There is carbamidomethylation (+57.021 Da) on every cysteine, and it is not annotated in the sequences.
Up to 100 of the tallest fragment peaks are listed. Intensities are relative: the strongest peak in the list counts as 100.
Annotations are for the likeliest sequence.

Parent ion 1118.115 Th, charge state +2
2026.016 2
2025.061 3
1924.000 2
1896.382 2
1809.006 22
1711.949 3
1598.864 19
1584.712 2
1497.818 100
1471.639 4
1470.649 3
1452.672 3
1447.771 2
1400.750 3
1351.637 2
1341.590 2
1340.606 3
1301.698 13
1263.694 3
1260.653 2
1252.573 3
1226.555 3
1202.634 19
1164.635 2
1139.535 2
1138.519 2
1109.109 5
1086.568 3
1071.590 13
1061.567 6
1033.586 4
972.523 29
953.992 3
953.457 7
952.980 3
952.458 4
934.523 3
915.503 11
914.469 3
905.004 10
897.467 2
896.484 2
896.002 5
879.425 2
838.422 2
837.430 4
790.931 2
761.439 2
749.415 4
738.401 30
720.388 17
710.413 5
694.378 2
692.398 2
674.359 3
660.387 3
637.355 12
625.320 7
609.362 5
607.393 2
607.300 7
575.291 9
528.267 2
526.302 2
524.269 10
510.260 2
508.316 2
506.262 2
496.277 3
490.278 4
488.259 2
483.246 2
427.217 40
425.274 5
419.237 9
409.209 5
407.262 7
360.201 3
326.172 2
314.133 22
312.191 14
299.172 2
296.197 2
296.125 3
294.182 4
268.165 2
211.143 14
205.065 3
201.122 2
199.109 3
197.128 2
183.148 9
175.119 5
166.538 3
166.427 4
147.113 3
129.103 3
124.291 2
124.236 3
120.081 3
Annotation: 120.081 imm. F; 175.119 y1; 183.148 a2; 197.128 internal PV; 199.109 internal PT; 211.143 b2; 294.182 b3-H2O; 296.125 internal PTD-H2O; 296.197 internal PVV; 312.191 b3; 314.133 internal PTD; 326.172 internal DPL; 409.209 b4-H2O; 419.237 y3; 427.217 b4; 490.278 y4; 496.277 a5; 506.262 b5-H2O; 524.269 b5; 526.302 internal PVVMV; 609.362 a6; 625.320 internal PTDPLT; 637.355 b6; 660.387 y6; 720.388 b7-H2O; 738.401 b7; 749.415 y15^2; 790.931 y16-H2O^2; 896.002 y18-H2O^2; 896.484 y18-NH3^2; 905.004 y18^2; 915.503 y9; 934.523 b9; 953.992 y19-NH3^2; 972.523 y10; 1033.586 b10; 1061.567 y21^2; 1071.590 y11; 1109.109 precursor-H2O^2; 1164.635 b11; 1202.634 y12; 1263.694 b12; 1301.698 y13; 1400.750 y14; 1497.818 y15; 1598.864 y16; 1711.949 y17; 1809.006 y18; 2025.061 y20
Best match: LPTDPLTPVVMVGPGTGLAPFR
Est. probability: 99%
Modified residues: none | Calculated monoisotopic mass: 2234.2133 Da | Share of listed intensity explained: 77% | Bond coverage: 17 of 21 | Measured neutral mass: 2234.215 Da | Order taken from the database: P14-T16, G17-L18, P20-F21
Further peaks fit a co-eluting peptide: GM[Oxidation]VDALFQGATGMGTQNAIMNSWDYVSQGQR, 3+, precursor 1117.17. Ions: 205.065 b2; 488.259 y4; 575.291 y5; 674.359 y6; 1138.519 y9

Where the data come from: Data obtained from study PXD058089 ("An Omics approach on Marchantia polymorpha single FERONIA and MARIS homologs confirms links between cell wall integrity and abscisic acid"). Origin (species): Marchantia polymorpha. Sample details: run type: fraction series; material: thallus with rhizoids; pooled conditions: Tak-1, Tak-2, Mpfer-1, Mpmri-1; extract: strong cation exchange fractionation; fraction: SCX fraction 7. Digestion was done with trypsin. Peptides were fragmented with HCD and the spectra were recorded on Q Exactive Plus.